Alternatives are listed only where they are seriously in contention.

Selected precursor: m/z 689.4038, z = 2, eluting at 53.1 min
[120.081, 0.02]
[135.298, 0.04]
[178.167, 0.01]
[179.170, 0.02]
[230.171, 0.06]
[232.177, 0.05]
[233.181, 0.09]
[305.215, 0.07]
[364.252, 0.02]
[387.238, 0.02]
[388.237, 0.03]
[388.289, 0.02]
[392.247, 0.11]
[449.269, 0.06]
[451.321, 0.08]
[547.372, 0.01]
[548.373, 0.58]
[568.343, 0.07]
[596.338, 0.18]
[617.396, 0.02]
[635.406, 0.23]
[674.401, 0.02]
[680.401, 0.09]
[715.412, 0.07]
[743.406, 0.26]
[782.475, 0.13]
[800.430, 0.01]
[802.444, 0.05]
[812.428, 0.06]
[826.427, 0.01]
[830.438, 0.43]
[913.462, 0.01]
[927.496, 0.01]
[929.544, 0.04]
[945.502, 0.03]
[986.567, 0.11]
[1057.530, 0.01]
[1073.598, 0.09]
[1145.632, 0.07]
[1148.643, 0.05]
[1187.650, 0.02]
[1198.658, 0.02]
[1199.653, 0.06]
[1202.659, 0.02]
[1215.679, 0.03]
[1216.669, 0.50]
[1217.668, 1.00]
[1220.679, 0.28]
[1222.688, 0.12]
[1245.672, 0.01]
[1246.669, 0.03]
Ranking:
1. (+304.21)-SGFFSPK(+304.21), 0.99
PTMs: a TMTpro tag on the N-terminus and a TMTpro tag on K7
Calculated monoisotopic mass: 1376.7949 Da
Explained intensity: 49%
Backbone bonds with an ion: 6 of 6
Precursor neutral mass: 1376.793 Da
Order not fixed by the main ion series: none
Ion assignments:
| m/z | ion |
|---|---|
| 120.081 | immonium F |
| 305.215 | tag ion |
| 364.252 | a1 |
| 392.247 | b1 |
| 449.269 | b2 |
| 451.321 | y1 |
| 548.373 | y2 |
| 568.343 | a3 |
| 596.338 | b3 |
| 617.396 | y3-H2O |
| 635.406 | y3 |
| 680.401 | precursor-H2O++ |
| 715.412 | a4 |
| 743.406 | b4 |
| 782.475 | y4 |
| 802.444 | a5 |
| 812.428 | b5-H2O |
| 830.438 | b5 |
| 927.496 | b6 |
| 929.544 | y5 |
| 986.567 | y6 |

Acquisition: Sample from Mus musculus. The sample: extract: streptavidin-enriched biotinylated proteins; fraction: fraction 11. Enzyme used for proteolysis: trypsin. Which fragmentation method? HCD.